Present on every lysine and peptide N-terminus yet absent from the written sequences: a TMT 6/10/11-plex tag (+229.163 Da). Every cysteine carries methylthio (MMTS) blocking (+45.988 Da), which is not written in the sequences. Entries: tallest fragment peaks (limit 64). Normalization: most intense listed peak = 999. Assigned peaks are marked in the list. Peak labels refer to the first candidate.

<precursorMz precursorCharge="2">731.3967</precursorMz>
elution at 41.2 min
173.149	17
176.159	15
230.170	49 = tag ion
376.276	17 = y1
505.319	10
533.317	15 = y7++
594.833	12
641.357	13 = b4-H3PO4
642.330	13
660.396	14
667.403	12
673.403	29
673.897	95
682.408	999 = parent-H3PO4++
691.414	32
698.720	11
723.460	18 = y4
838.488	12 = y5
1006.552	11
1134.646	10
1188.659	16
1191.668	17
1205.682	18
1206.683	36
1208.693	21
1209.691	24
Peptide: S(ph)ARDVFTK
Reliability: 0.98
Next best: nothing close
Modified residues: phosphorylation on S1
Cleavages seen: 4 of 7
From protein: Non-selective voltage-gated ion channel VDAC1 (Vdac1, Q60932)
Position in protein: 26-33
Observed mass: 1460.779 Da
Order not shown by the fragments: A2-R3, V5-T7

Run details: The sample was sourced from Mus musculus. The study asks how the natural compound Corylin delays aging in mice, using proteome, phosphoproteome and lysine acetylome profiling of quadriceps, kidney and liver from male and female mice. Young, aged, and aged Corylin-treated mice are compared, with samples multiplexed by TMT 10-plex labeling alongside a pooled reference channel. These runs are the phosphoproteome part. The sample: strain: C57BL/6J; material: quadriceps muscle; extract: TiO2 phosphopeptide enrichment (acetyl-lysine flow-through); sex: male; mixed groups: young, aged, aged + Corylin, pooled reference. Peptides were produced with trypsin as the protease. Analysis was carried out on Orbitrap Fusion Lumos.